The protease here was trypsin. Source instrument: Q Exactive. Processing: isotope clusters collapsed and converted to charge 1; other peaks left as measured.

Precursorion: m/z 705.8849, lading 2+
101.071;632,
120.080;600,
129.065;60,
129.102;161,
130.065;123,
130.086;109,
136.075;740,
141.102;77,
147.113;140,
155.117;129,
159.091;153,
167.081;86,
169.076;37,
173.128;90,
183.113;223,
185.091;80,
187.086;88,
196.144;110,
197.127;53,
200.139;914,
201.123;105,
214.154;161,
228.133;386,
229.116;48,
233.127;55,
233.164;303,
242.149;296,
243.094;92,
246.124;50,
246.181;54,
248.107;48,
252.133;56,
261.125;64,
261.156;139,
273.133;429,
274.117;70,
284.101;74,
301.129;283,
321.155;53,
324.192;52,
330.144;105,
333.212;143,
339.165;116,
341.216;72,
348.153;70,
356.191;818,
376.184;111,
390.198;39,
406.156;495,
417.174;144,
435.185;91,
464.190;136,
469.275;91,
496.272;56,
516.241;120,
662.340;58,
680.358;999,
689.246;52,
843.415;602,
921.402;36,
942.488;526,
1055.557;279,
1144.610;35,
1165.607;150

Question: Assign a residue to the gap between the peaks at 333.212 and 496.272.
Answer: The difference is 163.060, which corresponds to tyrosine (Y), residue mass 163.063.

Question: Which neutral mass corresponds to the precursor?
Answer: A neutral mass of 1409.755 Da follows from (m/z − 1.00728) × 2.

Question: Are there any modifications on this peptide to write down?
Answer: No, nothing to report.

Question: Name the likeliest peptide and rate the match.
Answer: NLQIVYPSYSVK
ID confidence: 99%

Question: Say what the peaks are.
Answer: immonium Q 101.071, y1-H2O 129.102, y1-NH3 130.086, immonium Y 136.075, y1 147.113, PS-H2O internal 167.081, PS internal 185.091, a2 200.139, LQ-CO internal 214.154, b2 228.133, YP-CO internal 233.127, LQ internal 242.149, y2 246.181, YP internal 261.125, YPS-H2O internal 330.144, y3 333.212, b3-NH3 339.165, QIV internal 341.216, YPS internal 348.153, b3 356.191, PSYS internal 435.185, b4 469.275, y4 496.272, y6-H2O 662.340, y6 680.358, y7 843.415, y8 942.488, y9 1055.557